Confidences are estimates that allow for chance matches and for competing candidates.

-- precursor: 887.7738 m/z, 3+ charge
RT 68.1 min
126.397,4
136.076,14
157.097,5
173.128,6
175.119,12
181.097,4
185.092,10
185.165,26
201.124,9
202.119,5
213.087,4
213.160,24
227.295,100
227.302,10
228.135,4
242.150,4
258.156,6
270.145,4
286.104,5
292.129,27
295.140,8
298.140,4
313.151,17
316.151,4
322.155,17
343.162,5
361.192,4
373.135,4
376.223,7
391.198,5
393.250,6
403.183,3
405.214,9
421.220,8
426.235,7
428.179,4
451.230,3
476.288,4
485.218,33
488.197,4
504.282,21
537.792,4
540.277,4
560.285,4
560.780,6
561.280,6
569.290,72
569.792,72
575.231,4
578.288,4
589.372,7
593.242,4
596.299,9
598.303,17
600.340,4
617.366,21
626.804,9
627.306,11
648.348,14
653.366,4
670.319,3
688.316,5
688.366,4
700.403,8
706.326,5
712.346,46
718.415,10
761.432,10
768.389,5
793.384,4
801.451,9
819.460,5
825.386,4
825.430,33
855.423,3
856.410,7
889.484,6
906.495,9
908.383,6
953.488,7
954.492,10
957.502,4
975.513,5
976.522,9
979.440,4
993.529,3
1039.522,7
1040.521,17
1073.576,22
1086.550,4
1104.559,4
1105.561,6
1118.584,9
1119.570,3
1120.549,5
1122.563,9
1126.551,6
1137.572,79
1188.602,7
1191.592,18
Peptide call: LVYQITTSSESLSDPSQLNLYM(ox)R [99%]
Modified residues: oxidation on M22
Molecular formula: C115H185N29O41S
Theoretical neutral mass: 2660.3003 Da
Precursor error: -0.3 ppm
Intensity explained: 76%
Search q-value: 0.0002
Protein: MAM domain-containing protein 2 (MAMDC2, Q7Z304)
Residues: 83-105
Order not shown by the fragments: L1-V2, S11-L12
Interpreted peaks: {"imm. Y": 136.076, "int(PS-CO)": 157.097, "int(SL-CO)": 173.128, "y1": 175.119, "int(PS)": 185.092, "a2": 185.165, "int(SL)": 201.124, "int(DP)": 213.087, "b2": 213.160, "int(LN)": 228.135, "int(QI)": 242.150, "y2-CH4SO": 258.156, "int(YQ)": 292.129, "int(PSQ-H2O)": 295.140, "int(LSD-H2O)": 298.140, "int(PSQ)": 313.151, "int(LSD)": 316.151, "y2": 322.155, "b3": 376.223, "int(VYQ)": 391.198, "int(SLSD)": 403.183, "int(YQI)": 405.214, "y3-CH4SO": 421.220, "int(PSQL)": 426.235, "int(DPSQ)": 428.179, "a4": 476.288, "y3": 485.218, "b4": 504.282, "int(PSQLN)": 540.277, "y9-H2O 2+": 560.285, "y9-NH3 2+": 560.780, "y9-NH3 2+ isotope": 561.280, "y9 2+": 569.290, "y9 2+ isotope": 569.792, "a5": 589.372, "y4": 598.303, "b5-NH3": 600.340, "b5": 617.366, "y10 2+": 626.804, "y10 2+ isotope": 627.306, "y5-CH4SO": 648.348, "int(PSQLNL)": 653.366, "y11 2+": 670.319, "b6-H2O": 700.403, "y5": 712.346, "b6": 718.415, "y6-CH4SO": 761.432, "b7-H2O": 801.451, "b7": 819.460, "y6": 825.430, "y7-CH4SO": 889.484, "b8": 906.495, "y7": 953.488, "b9-H2O": 975.513, "y8-CH4SO": 976.522, "b9": 993.529, "y8": 1040.521, "y9-CH4SO": 1073.576, "b10-H2O": 1104.559, "y9-H2O": 1119.570, "y9-NH3": 1120.549, "b10": 1122.563, "y9": 1137.572, "y10-CH4SO": 1188.602, "b11-H2O": 1191.592}

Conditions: The sample comes from Homo sapiens. The digestion used trypsin. The peptide ions were fragmented by HCD; the mass spectrometer was Orbitrap Exploris 480.